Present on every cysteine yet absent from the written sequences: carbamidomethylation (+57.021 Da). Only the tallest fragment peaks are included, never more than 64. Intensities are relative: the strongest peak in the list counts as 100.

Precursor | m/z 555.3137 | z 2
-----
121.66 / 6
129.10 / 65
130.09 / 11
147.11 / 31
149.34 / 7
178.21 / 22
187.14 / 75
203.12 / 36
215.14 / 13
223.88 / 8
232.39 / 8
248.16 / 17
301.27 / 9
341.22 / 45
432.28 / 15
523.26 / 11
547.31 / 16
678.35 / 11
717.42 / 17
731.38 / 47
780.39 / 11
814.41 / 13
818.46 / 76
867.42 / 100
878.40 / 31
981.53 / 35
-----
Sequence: KYTGIN(+0.98)AITK (prob. 0.99)
Modifications: deamidation on N6; Chemical formula: C50H84N12O16; Theoretical neutral mass: 1108.6128 Da; Error: +0.0 ppm; Cleavages seen: 7 of 9; Species: Trichoplusia ni; Order taken from the database: G4-I5, A7-I8
Explained peaks:
y1-H2O 129.10
y1-NH3 130.09
y1 147.11
y2 248.16
y4 432.28
y5 547.31
b6 678.35
y7 717.42
b7-H2O 731.38
y8 818.46
y9 981.53

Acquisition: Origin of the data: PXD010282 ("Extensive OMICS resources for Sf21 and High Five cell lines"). Species in the dataset: Spodoptera frugiperda and Trichoplusia ni. The sample: strain: High Five; material: cells; extract: tryptic peptides, high pH reversed-phase prefractionated; method: MaxQuant Andromeda peak list, HCD FTMS. Proteolysis was carried out with trypsin. Fragment m/z values are singly charged equivalents where a charge could be assigned, and as recorded otherwise.